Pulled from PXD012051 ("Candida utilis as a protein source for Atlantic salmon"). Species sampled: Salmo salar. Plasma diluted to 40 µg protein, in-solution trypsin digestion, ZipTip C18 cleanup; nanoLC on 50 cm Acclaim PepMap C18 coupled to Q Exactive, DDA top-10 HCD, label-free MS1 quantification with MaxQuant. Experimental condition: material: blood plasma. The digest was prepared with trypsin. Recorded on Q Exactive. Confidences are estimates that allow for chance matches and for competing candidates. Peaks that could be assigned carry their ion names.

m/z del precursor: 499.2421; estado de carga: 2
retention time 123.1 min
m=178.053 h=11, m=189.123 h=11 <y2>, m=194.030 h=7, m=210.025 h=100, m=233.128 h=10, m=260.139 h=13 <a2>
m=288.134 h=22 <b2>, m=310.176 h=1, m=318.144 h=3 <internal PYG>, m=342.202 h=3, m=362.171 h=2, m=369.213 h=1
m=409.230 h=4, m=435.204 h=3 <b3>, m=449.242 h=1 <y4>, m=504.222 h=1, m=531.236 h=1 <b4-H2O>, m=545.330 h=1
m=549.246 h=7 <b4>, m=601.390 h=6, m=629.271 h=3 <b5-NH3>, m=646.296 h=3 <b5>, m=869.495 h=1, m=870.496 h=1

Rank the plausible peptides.
TWFNPYGL
Match confidence: 0.99

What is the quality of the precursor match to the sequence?
The calculated m/z comes out at 499.2425, for an error of -0.9 ppm.

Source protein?
Apolipoprotein Ea (apoea, A0A1S3M355), residues 250 to 257.

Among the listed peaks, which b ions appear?
b2, b3, b4 and b5.

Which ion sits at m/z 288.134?
The peak at m/z 288.134 comes from b2, that is, the first 2 residues (TW), charge 1+.